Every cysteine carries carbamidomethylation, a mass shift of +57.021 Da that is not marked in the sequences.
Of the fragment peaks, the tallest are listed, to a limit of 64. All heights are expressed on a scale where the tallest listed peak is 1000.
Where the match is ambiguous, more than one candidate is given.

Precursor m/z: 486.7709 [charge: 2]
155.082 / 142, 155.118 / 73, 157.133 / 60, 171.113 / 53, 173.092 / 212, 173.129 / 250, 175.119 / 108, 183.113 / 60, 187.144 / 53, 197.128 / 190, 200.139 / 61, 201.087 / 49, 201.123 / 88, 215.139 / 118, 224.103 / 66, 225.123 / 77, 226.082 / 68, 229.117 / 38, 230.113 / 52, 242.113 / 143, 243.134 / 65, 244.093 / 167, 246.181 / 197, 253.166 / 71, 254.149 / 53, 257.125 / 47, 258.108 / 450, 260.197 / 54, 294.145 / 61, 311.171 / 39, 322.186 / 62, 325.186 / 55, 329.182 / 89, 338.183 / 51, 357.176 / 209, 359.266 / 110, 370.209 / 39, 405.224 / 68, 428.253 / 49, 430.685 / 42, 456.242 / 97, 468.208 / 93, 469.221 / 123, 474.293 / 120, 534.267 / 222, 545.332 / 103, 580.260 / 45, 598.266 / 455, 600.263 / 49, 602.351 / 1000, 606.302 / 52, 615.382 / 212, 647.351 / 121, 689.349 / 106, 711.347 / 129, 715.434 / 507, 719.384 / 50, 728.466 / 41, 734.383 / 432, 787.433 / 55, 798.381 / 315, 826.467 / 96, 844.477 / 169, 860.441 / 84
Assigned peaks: y2 +VK 246.181, y3 +I 359.266, y4 +D 474.293, y5 +A 545.332, y6 +G 602.351, y7 +L 715.434, y8 +E 844.477, b3 +GAE 258.108, y8-H2O 826.467, a3 230.113, int. GAD 244.093, int. LGAD 357.176
Assignment: GAELGADIVK, probability 0.99
PTMs: none
Elemental formula: C42H73N11O15
Theoretical neutral mass: 971.5288 Da
Intensity explained: 37%
Source protein: 2-amino-3,7-dideoxy-D-threo-hept-6-ulosonate synthase (aroA', O67506)
Position in protein: 168-177
Precursor neutral mass: 971.527 Da
Residues whose order the peaks leave open: G1-A2, V9-K10

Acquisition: Species of origin: Aquifex aeolicus. Sample details: strain: VF5; material: cells; medium: SME mineral medium with thiosulfate under H2/CO2; time: late exponential phase; extract: total protein extract (5% SDS), S-Trap digestion. Digestion of the proteins employed trypsin. Spectra were acquired by HCD fragmentation; the instrument was Q Exactive.